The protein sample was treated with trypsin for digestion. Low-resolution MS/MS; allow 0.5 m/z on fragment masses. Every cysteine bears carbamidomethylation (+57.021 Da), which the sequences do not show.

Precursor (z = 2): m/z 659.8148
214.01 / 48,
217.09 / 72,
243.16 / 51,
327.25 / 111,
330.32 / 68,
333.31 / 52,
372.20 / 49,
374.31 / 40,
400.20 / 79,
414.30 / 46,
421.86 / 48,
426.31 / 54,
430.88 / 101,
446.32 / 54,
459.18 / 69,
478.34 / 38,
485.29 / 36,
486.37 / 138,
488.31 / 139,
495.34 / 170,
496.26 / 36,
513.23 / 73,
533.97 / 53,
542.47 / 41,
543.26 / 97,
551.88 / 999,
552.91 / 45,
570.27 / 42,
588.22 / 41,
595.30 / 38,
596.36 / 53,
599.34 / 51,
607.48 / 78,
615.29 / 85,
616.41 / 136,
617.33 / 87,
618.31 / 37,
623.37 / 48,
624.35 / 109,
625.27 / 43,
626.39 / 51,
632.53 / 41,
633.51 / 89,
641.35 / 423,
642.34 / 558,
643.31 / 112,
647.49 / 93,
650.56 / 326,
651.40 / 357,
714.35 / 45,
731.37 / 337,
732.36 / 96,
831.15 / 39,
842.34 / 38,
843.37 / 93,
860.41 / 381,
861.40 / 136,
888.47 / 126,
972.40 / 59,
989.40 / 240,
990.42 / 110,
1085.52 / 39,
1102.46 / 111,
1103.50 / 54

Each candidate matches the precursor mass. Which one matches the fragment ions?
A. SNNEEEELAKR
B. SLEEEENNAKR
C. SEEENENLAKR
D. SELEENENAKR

D, i.e. SELEENENAKR.

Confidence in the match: 99%
Fragment assignments: y3+ (374.31) | y4+ (488.31) | y5+ (617.33) | y6+ (731.37) | y7+ (860.41) | y7++ (430.88) | y8+ (989.40) | y8++ (495.34) | y9+ (1102.46) | y9++ (551.88) | y10++ (616.41) | b2+ (217.09) | b4+ (459.18) | b5+ (588.22) | y5-H2O+ (599.34) | y6-NH3+ (714.35) | y7-H2O+ (842.34) | y7-NH3+ (843.37) | y8-NH3+ (972.40) | y8-H2O++ (486.37) | y9-NH3+ (1085.52) | b5-H2O+ (570.27) | precursor-H2O++ (650.56) | y5+ iso1 (618.31) | y6+ iso1 (732.36) | y7+ iso1 (861.40) | y8+ iso1 (990.42) | y9+ iso1 (1103.50)